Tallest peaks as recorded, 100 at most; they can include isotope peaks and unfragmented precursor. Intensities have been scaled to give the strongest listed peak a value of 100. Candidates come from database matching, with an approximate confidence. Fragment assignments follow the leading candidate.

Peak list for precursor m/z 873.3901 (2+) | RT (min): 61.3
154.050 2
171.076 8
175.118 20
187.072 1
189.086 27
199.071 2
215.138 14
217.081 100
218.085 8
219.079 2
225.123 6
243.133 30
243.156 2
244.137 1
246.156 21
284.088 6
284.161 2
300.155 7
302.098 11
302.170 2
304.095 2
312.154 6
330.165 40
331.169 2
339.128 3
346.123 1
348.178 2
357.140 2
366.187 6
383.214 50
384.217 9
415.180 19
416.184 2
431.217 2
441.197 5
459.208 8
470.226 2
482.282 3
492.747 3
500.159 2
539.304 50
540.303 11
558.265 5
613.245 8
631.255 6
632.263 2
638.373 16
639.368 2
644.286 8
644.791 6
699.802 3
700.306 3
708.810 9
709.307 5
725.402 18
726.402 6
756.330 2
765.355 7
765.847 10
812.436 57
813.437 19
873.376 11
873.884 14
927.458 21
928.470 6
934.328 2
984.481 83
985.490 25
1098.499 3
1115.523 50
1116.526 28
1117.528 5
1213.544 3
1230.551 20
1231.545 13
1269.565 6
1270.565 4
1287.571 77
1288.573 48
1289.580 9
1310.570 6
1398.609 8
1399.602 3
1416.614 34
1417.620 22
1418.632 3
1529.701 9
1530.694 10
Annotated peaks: 175.118: y1; 187.072: int EG; 189.086: a2; 199.071: b2-H2O; 215.138: int EL-CO; 217.081: b2; 218.085: b2 13C; 225.123: int EL-H2O; 243.133: int EL; 244.137: int EL 13C; 246.156: y2; 284.088: int EGD-H2O; 300.155: int LEG; 302.098: int EGD; 302.170: a3; 304.095: int GDM; 312.154: b3-H2O; 330.165: b3; 331.169: b3 13C; 366.187: y3-NH3; 383.214: y3; 384.217: y3 13C; 415.180: int LEGD; 416.184: int LEGD 13C; 441.197: b4-H2O; 459.208: b4; 482.282: y4; 492.747: y10 2+; 539.304: y5; 540.303: y5 13C; 558.265: y11 2+; 613.245: b6-H2O; 631.255: b6; 632.263: b6 13C; 638.373: y6; 644.286: y13 2+; 644.791: y13 2+ 13C; 699.802: y14-H2O 2+; 700.306: y14-H2O 2+ 13C; 708.810: y14 2+; 709.307: y14 2+ 13C; 725.402: y7; 726.402: y7 13C; 765.355: y15 2+; 812.436: y8; 813.437: y8 13C; 927.458: y9; 984.481: y10; 985.490: y10 13C; 1098.499: y11-NH3; 1115.523: y11; 1116.526: y11 13C; 1117.528: y11 13C2; 1230.551: y12; 1231.545: y12 13C; 1269.565: y13-H2O; 1270.565: y13-H2O 13C; 1287.571: y13; 1288.573: y13 13C; 1289.580: y13 13C2; 1398.609: y14-H2O; 1399.602: y14-H2O 13C; 1416.614: y14; 1417.620: y14 13C; 1418.632: y14 13C2; 1529.701: y15; 1530.694: y15 13C
Assignment: SELEGDMGDSSVGVHAR
Reliability: confident
Chemical formula: C69H112N22O29S
Theoretical neutral mass: 1744.7686 Da
Precursor error: -1.7 ppm
Share of listed intensity explained: 93%
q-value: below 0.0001
From protein: Protein RecA (recA, Q5LRU0)
Observed mass: 1744.766 Da

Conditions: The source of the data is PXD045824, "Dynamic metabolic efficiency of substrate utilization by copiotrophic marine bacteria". Species listed for the study: Alteromonas macleodii and Ruegeria pomeroyi DSS-3. The sample: strain: DSS-3; material: cells; medium: acetate. Digestion: trypsin. Instrument: Orbitrap Fusion.